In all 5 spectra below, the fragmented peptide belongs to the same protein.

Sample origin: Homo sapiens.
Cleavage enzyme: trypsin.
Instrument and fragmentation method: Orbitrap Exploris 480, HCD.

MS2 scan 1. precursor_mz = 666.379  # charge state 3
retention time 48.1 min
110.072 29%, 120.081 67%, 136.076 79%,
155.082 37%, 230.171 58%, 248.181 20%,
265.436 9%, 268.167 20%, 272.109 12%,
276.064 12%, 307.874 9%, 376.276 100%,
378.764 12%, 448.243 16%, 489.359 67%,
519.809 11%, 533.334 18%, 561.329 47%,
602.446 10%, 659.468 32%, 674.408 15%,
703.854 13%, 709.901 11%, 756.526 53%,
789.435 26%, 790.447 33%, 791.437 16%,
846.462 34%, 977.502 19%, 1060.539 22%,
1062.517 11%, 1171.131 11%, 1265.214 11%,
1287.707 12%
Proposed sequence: (+229.16)-SMIIDGMTYPGIIK(+229.16)
Reliability: 99%
Other possibilities: none in contention
Marked peaks: 136.08 [Imm-Y], 155.08 [int(PG)], 230.17 [cleaved tag], 268.17 [int(PGI)], 376.28 [y1], 378.76 [y5++], 448.24 [b2], 489.36 [y2], 533.33 [a3], 561.33 [b3], 602.45 [y3], 659.47 [y4], 674.41 [b4], 709.90 [y11-H2O++], 756.53 [y5], 789.44 [b5], 846.46 [b6], 977.50 [b7], 1060.54 [b8-H2O]

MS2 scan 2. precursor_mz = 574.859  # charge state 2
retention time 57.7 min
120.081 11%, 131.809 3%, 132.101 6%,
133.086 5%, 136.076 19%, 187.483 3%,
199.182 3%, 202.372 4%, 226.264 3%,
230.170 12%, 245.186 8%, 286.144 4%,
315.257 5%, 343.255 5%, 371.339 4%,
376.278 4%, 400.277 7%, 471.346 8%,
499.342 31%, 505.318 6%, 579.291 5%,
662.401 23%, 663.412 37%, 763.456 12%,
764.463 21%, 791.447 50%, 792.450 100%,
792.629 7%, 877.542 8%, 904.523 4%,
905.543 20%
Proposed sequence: (+229.16)-LGVYELLL
Reliability: 99%
Other possibilities: none in contention
Marked peaks: 132.10 [y1], 136.08 [Imm-Y], 230.17 [cleaved tag], 245.19 [y2], 315.26 [a1], 343.26 [b1], 400.28 [b2], 471.35 [a3], 499.34 [b3], 662.40 [b4], 763.46 [a5], 791.45 [b5], 904.52 [b6]

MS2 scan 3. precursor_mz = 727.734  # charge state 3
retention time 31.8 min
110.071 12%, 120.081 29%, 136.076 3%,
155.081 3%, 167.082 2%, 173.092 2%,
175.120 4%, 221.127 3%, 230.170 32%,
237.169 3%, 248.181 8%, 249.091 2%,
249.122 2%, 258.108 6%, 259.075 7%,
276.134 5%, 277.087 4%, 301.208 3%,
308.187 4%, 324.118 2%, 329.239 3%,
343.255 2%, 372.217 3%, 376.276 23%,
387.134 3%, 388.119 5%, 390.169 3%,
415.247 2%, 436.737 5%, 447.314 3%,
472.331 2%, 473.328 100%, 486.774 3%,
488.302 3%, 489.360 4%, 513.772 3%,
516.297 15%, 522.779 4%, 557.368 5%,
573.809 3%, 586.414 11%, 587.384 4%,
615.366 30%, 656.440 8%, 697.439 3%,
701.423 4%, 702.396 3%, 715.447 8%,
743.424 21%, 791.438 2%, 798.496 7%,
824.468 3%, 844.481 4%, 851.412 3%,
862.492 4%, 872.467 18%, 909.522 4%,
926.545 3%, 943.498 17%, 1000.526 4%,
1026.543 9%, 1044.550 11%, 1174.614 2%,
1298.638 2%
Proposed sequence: (+229.16)-ANTVQEATFQM(+15.99)ELPK(+229.16)
Reliability: 90%
Other possibilities: none in contention
Marked peaks: 120.08 [Imm-F], 155.08 [int(AT-H2O)], 173.09 [int(AT)], 221.13 [int(TF-CO)], 230.17 [cleaved tag], 237.17 [y2++], 249.09 [int(M(+15.99)E-CO)], 249.12 [int(TF)], 258.11 [int(QE)], 259.08 [int(M(+15.99)E-H2O)], 276.13 [int(FQ)], 277.09 [int(M(+15.99)E)], 301.21 [b1], 376.28 [y1], 390.17 [int(M(+15.99)EL)], 415.25 [b2], 473.33 [y2], 486.77 [y6-H2O++], 488.30 [a3], 516.30 [b3], 586.41 [y3], 615.37 [b4], 697.44 [y4-H2O], 715.45 [y4], 743.42 [b5], 798.50 [y5-CH4SO], 844.48 [y5-H2O], 862.49 [y5], 872.47 [b6], 926.55 [y6-CH4SO], 943.50 [b7], 1026.54 [b8-H2O], 1044.55 [b8]

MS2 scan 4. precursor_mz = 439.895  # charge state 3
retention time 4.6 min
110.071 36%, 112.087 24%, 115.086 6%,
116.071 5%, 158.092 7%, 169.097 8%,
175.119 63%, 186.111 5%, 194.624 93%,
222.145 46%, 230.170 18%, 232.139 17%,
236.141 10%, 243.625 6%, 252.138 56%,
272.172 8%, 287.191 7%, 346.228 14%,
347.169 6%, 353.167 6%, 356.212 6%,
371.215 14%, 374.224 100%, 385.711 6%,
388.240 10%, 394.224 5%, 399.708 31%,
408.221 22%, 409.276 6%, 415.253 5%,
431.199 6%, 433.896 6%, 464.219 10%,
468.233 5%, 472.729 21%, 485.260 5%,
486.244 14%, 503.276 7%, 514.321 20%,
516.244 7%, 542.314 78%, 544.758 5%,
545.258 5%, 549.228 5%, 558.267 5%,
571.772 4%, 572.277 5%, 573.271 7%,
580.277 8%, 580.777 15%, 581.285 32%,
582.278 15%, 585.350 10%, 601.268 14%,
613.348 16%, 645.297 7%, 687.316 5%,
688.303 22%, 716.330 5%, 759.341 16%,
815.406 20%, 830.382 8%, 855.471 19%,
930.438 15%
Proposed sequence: (+229.16)-GSPAASDDGRR
Reliability: 99%
Other possibilities: none in contention
Marked peaks: 112.09 [Imm-R-NH3], 158.09 [y1-NH3], 169.10 [int(PA)], 175.12 [y1], 186.11 [y3-NH3++], 194.62 [y3++], 230.17 [cleaved tag], 243.63 [y4-NH3++], 252.14 [y4++], 287.19 [b1], 346.23 [a2], 353.17 [y6++], 356.21 [b2-H2O], 371.22 [y3-NH3], 374.22 [b2], 388.24 [y3], 433.90 [precursor-H2O+++], 464.22 [y9-NH3++], 472.73 [y9++], 485.26 [y4-H2O], 486.24 [y4-NH3], 503.28 [y4], 514.32 [a4], 516.24 [y10++], 542.31 [b4], 572.28 [b10++], 601.27 [y5-NH3], 613.35 [b5], 687.32 [y6-H2O], 688.30 [y6-NH3], 759.34 [y7-NH3], 815.41 [b7], 830.38 [y8-NH3], 930.44 [b8]

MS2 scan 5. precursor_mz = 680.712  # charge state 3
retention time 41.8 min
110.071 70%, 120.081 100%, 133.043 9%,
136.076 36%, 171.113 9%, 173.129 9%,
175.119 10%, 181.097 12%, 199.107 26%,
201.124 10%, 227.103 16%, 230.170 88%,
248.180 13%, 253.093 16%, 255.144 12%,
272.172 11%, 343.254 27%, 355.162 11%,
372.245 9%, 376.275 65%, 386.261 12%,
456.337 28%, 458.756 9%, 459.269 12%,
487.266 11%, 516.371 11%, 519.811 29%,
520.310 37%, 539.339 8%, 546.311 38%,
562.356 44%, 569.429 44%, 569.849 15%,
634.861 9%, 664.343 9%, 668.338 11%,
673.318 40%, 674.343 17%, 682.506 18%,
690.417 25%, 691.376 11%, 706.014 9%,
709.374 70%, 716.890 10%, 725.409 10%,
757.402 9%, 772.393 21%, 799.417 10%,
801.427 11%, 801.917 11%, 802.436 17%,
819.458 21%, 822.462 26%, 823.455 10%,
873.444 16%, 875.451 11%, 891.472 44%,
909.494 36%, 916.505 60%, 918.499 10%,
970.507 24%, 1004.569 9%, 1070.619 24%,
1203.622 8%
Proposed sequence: (+229.16)-IILLTDGDPTVGETNPR
Reliability: 99%
Other possibilities: none in contention
Marked peaks: 175.12 [y1], 230.17 [cleaved tag], 255.14 [y2-NH3], 272.17 [y2], 343.25 [b1], 456.34 [b2], 487.27 [y4], 569.43 [b3], 673.32 [y6], 682.51 [b4], 772.39 [y7], 873.44 [y8], 970.51 [y9], 1070.62 [b8]

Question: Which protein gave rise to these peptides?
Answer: Inter-alpha-trypsin inhibitor heavy chain H4 (ITIH4, Q14624).

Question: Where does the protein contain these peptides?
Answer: ANTVQEATFQMELPK (61-75), SMIIDGMTYPGIIK (83-96), LGVYELLL (154-161), IILLTDGDPTVGETNPR (380-396), GSPAASDDGRR (885-895).

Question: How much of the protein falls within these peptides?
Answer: They cover 7% of the protein, 65 of its 930 residues.